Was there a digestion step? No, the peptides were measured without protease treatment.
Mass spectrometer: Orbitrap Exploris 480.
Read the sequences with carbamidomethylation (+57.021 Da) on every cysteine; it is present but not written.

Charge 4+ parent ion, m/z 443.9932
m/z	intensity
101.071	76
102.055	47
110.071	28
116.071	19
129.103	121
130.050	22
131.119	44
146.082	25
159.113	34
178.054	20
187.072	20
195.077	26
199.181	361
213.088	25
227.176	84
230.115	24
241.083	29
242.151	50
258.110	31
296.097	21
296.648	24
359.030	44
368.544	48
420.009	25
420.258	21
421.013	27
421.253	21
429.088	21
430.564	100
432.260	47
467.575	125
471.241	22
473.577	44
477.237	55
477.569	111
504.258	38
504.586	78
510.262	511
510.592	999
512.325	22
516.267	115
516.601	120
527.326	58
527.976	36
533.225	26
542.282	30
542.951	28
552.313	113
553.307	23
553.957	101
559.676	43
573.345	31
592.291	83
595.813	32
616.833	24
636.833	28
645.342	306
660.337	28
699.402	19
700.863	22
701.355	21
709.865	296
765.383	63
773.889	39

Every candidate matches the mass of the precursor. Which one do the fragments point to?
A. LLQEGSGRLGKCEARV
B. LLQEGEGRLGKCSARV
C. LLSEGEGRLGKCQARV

Answer: B, LLQEGEGRLGKCSARV. Match counts for b and y ions: 9 for A, 14 for B and 4 for C.

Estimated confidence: 99%
Fragment assignments: 199.181 (a2) | 645.342 (y12(2+)) | 709.865 (y13(2+)) | 516.601 (y14(3+)+i) | 516.267 (y14(3+)) | 552.313 (y10(2+)) | 553.957 (y15(3+)) | 430.564 (y12(3+)) | 227.176 (b2) | 592.291 (y5) | 101.071 (Imm-Q) | 765.383 (y14-NH3(2+)) | 368.544 (y10(3+)) | 432.260 (y4) | 102.055 (Imm-E) | 473.577 (y13(3+)) | 773.889 (y14(2+)) | 636.833 (y12-NH3(2+)) | 616.833 (y11(2+)) | 296.648 (y5(2+)) | 700.863 (y13-H2O(2+)) | 701.355 (y13-NH3(2+))